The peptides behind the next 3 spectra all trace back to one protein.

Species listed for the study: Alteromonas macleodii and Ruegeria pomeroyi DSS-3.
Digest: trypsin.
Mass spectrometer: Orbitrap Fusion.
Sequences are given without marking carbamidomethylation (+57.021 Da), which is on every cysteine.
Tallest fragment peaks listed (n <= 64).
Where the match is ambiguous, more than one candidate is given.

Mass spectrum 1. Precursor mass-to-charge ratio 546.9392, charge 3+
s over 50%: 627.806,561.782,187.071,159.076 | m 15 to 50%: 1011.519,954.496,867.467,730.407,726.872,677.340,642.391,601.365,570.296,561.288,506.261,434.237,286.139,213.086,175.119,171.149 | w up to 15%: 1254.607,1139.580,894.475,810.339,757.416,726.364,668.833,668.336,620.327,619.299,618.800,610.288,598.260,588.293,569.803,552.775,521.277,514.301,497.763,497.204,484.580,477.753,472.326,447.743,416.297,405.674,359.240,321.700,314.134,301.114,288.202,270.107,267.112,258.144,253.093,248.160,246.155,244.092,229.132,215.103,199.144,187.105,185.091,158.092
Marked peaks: {"y1": 175.119, "y2": 246.155, "y3": 359.240, "y4": 472.326, "y5": 601.365, "y6": 730.407, "y7": 867.467, "y7++": 434.237, "y8": 954.496, "y8++": 477.753, "y9": 1011.519, "y9++": 506.261, "y10": 1139.580, "y10++": 570.296, "y11": 1254.607, "y11++": 627.806, "y12++": 677.340, "y13++": 726.872, "b2": 187.071, "b3": 286.139, "y1-NH3": 158.092, "y2-NH3": 229.132, "y10-H2O++": 561.288, "y10-NH3++": 561.782, "y11-H2O++": 618.800, "y12-H2O++": 668.336, "y12-NH3++": 668.833, "a2": 159.076, "a3": 258.144, "int(VV-CO)": 171.149, "int(VV)": 199.144, "int(VD)": 215.103, "int(DQ)": 244.092, "int(DQG)": 301.114}
Candidates:
1. GEVVDQGSHEELLAR (0.99)
Likely interfering peptide: ADPDTPFHDPELRK, charge 3, m/z 546.60; its peaks: y3 416.297, y5 642.391, y6 757.416, y7 894.475

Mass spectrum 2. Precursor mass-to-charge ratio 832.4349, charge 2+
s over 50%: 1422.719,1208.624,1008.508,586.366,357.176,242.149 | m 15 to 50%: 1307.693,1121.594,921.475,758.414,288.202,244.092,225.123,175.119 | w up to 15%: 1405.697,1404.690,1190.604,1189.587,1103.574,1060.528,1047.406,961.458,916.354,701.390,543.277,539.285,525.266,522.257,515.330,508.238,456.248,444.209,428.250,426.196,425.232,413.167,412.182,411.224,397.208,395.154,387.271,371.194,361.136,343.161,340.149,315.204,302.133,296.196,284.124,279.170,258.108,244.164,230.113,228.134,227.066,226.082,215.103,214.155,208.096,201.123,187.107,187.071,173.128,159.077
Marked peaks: {"y1": 175.119, "y2": 288.202, "y3": 387.271, "y4": 515.330, "y5": 586.366, "y6": 701.390, "y7": 758.414, "y8": 921.475, "y9": 1008.508, "y10": 1121.594, "y11": 1208.624, "y12": 1307.693, "y13": 1422.719, "b2": 242.149, "b3": 357.176, "b4": 456.248, "b5": 543.277, "y7-NH3++": 371.194, "y10-H2O": 1103.574, "y11-H2O": 1190.604, "y13-NH3": 1405.697, "b2-NH3": 225.123, "b3-NH3": 340.149, "b5-H2O": 525.266, "a2": 214.155, "a4": 428.250, "int(DA-CO)": 159.077, "int(SL-CO)": 173.128, "int(DA)": 187.071, "int(VS)": 187.107, "int(SL)": 201.123, "int(DV)": 215.103, "int(QV)": 228.134, "int(QD)": 244.092, "int(DVS-H2O)": 284.124, "int(DVS)": 302.133, "int(QDV)": 343.161}
Candidates:
1. LQDVSLSYGDAQVLR (0.99)

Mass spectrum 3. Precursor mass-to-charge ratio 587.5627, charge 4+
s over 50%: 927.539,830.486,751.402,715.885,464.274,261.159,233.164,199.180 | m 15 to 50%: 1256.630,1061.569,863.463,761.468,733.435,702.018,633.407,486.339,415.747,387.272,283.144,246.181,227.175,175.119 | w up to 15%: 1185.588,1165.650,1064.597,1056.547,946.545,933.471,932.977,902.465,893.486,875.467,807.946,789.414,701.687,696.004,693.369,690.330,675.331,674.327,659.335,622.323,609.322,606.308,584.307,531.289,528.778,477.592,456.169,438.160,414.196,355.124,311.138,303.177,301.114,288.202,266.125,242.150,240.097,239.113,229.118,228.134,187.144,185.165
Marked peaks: {"y1": 175.119, "y2": 303.177, "y6": 733.435, "y7": 830.486, "y7++": 415.747, "y8": 927.539, "y8++": 464.274, "y9": 1064.597, "y10": 1165.650, "y12++": 715.885, "y12+++": 477.592, "y13++": 789.414, "y15++": 875.467, "y16++": 932.977, "y16+++": 622.323, "b2": 227.175, "a2": 199.180, "int(FL-CO)": 233.164, "int(TH)": 239.113, "int(IQ)": 242.150, "int(FL)": 261.159, "int(HQ)": 266.125, "y16++ isotope": 933.471}
Candidates:
1. LIQQDTAFHQTHPPGFLIQR (0.99)

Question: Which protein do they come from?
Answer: Efflux ABC transporter, transmembrane ATP-binding protein (SPO3030, Q5LP22, Ruegeria pomeroyi).

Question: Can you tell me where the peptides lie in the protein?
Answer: LIQQDTAFHQTHPPGFLIQR (146-165), LQDVSLSYGDAQVLR (384-398), GEVVDQGSHEELLAR (591-605).

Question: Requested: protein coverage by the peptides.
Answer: 50 of its 656 residues (8%).